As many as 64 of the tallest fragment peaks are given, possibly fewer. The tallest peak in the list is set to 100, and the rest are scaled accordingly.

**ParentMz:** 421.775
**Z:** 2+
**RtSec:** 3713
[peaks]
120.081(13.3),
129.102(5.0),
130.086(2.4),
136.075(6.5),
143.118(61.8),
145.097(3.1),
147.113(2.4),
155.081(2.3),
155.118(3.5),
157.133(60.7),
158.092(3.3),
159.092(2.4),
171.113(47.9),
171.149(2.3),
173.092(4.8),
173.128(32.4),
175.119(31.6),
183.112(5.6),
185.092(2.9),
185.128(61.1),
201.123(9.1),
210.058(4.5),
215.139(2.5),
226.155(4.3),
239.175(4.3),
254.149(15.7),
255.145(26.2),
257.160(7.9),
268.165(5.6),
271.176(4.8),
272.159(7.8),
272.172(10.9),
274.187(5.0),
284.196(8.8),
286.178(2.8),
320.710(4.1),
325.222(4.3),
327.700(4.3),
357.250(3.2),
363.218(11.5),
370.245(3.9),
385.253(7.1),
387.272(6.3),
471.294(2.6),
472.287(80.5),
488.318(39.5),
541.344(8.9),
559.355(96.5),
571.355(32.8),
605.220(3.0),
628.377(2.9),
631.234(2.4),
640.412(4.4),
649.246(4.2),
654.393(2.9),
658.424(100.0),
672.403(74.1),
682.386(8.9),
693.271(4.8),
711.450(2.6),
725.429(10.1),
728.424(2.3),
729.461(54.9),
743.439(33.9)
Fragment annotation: 175.119 (y1 +R); 274.187 (y2 +V); 387.272 (y3 +L); 488.318 (y4 +T); 559.355 (y5 +A); 658.424 (y6 +V); 729.461 (y7 +A); 185.128 (b2 +LA); 284.196 (b3 +V); 158.092 (y1-NH3); 257.160 (y2-NH3); 370.245 (y3-NH3); 471.294 (y4-NH3); 541.344 (y5-H2O); 271.176 (y5-H2O(2+)); 640.412 (y6-H2O); 320.710 (y6-H2O(2+)); 711.450 (y7-H2O); 157.133 (a2); 145.097 (int AT-CO); 155.081 (int AT-H2O); 173.092 (int AT); 215.139 (int TL); 268.165 (int ATL-H2O); 286.178 (int ATL)
Shortlist:
1. LAVATLVR, very strong
Mods: none | Intensity explained: 48% | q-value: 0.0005 | Order taken from the database: none
Likely co-fragmented peptide: VATVSLPR, charge 2, m/z 421.76; its peaks: 171.113 (b2); 272.159 (b3); 272.172 (y2); 385.253 (y3); 472.287 (y4); 571.355 (y5); 672.403 (y6); 743.439 (y7)

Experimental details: Biological source: Marchantia polymorpha. enzyme=trypsin. Acquired on Orbitrap Exploris 480 with HCD.